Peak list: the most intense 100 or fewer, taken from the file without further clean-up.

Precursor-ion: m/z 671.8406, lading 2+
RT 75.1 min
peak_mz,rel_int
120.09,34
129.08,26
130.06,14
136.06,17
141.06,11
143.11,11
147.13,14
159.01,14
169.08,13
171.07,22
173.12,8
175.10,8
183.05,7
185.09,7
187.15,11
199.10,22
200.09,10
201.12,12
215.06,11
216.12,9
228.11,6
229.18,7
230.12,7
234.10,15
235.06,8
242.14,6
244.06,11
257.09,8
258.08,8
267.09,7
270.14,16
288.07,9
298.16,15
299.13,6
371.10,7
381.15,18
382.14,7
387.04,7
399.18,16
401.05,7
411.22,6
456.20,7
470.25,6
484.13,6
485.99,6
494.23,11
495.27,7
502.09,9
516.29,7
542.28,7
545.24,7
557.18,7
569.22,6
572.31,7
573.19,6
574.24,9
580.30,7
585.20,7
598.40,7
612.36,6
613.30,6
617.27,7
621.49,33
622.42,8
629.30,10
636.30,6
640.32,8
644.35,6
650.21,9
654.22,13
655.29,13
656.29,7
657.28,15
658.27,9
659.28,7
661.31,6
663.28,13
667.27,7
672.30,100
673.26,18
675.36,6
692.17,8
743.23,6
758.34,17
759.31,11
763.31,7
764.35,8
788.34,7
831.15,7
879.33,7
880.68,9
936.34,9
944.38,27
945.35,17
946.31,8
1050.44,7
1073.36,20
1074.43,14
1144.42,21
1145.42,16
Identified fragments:
imm. F	120.09
y1-H2O	129.08
imm. Y	136.06
y1	147.13
imm. W	159.01
a2	171.07
b2	199.10
y2	234.10
a3	242.14
b3	270.14
a4	371.10
y3	381.15
b4	399.18
y4	494.23
b5	585.20
y10++	621.49
y5-NH3	640.32
y5	657.28
y6	758.34
y7	944.38
y7 iso1	945.35
y8	1073.36
y8 iso1	1074.43
y9	1144.42
y9 iso1	1145.42
Candidate sequences:
1. TPAEWTYLFSK	almost certain, 99%
PTMs: none
Monoisotopic mass: 1341.6605 Da
Precursor error: +4.6 ppm
Matched intensity: 38%
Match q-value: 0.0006
Precursor neutral mass: 1341.667 Da
Residues whose order the peaks leave open: none

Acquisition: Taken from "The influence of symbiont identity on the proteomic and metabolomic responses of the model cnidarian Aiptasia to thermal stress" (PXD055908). The analysed material came from Exaiptasia diaphana. Sample details: material: host tissue fraction (symbionts removed). The protease used was trypsin. Instrument: Orbitrap Fusion Lumos; fragmentation: HCD. Fragment m/z values are accurate only to about 0.5.